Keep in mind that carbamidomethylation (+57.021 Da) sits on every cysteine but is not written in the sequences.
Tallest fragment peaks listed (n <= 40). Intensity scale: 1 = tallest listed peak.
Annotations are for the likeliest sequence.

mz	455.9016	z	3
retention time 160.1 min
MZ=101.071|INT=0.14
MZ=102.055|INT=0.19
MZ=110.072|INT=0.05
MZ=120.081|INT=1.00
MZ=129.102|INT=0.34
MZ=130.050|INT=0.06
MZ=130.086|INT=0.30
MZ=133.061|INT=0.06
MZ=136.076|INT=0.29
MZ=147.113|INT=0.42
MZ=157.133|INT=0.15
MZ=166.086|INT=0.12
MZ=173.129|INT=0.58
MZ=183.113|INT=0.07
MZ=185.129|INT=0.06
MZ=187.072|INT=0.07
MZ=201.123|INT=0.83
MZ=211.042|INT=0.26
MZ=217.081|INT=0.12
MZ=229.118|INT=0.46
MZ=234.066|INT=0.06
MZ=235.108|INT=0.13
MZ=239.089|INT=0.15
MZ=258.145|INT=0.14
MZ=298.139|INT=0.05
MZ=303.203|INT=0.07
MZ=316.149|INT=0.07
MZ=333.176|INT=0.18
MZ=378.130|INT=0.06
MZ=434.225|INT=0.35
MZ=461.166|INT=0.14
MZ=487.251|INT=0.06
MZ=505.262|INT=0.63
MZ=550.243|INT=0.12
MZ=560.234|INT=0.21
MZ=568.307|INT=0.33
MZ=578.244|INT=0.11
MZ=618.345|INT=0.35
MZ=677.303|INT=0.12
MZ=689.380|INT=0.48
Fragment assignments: 120.081 (imm. F), 201.123 (b2), 505.262 (y5), 173.129 (a2), 689.380 (y7), 147.113 (y1), 434.225 (y4), 618.345 (y6), 129.102 (y1-H2O), 130.086 (y1-NH3), 560.234 (b5-H2O), 102.055 (imm. E), 333.176 (y3), 157.133 (int. AL-CO), 258.145 (y2-H2O), 578.244 (b5), 187.072 (int. GE), 316.149 (b3), 183.113 (b2-H2O), 378.130 (int. DN(+0.98)F), 185.129 (int. AL), 487.251 (y5-H2O), 298.139 (b3-H2O)
Matches:
#1 TVDN(+0.98)FVALATGEK: near certain
Mass error: +0.4 ppm
Bond coverage: 9 of 12
Protein: Peptidyl-prolyl cis-trans isomerase B (PPIB, P23284)
Order not fixed by the main ion series: T1-V2, N4-F5, G11-E12

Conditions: The sample material stems from Homo sapiens. The sample: material: colorectal tissue, microdissected cells (FFPE); clinical group: cancer. The peptides come from proteins digested with trypsin. Fragmentation = HCD.